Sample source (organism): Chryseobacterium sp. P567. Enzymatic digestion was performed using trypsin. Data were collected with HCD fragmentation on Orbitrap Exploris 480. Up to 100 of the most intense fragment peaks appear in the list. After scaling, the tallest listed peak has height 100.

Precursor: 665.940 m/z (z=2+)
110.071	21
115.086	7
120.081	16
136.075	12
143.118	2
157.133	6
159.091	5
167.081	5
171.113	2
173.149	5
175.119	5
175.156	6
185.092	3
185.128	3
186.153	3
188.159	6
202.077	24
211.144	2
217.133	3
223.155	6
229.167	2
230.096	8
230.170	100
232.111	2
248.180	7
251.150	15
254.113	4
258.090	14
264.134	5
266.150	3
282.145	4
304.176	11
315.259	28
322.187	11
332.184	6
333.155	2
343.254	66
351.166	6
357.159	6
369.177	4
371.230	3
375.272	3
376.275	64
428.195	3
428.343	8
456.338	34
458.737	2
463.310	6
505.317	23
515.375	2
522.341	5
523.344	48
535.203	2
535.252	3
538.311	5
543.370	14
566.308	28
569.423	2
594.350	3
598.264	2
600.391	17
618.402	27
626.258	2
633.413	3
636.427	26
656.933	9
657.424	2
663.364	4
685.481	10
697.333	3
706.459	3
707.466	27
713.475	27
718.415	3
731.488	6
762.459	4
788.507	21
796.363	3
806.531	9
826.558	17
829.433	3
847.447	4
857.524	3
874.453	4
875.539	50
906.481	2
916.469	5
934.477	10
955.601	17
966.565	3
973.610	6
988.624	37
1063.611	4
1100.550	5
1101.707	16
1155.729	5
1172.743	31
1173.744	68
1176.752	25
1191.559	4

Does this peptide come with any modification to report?
Yes, the peptide carries a TMT 6/10/11-plex tag on the N-terminus and a TMT 6/10/11-plex tag on K8.

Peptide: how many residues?
Residues: 8.

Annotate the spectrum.
y1+ +K[+229.1629] = 376.28, y2+ +E = 505.32, y3+ +I = 618.40, y4+ +I = 731.49, y5+ +G = 788.51, y6+ +S = 875.54, y7+ +I = 988.62, b1+ +[+229.1629]-L = 343.25, b2+ +I = 456.34, b3+ +S = 543.37, b4+ +G = 600.39, b5+ +I = 713.48, b6+ +I = 826.56, b7+ +E = 955.60, y6-H2O+ = 857.52, a1+ = 315.26, a2+ = 428.34, a3+ = 515.38, a5+ = 685.48, precursor-H2O++ = 656.93, precursor-NH3++ = 657.42, int. ISGI = 371.23, intact tag = 230.17

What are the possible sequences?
{"[+229.1629]-LISGIIEK[+229.1629]": "99%"}

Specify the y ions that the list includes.
y1, y2, y3, y4, y5, y6 and y7.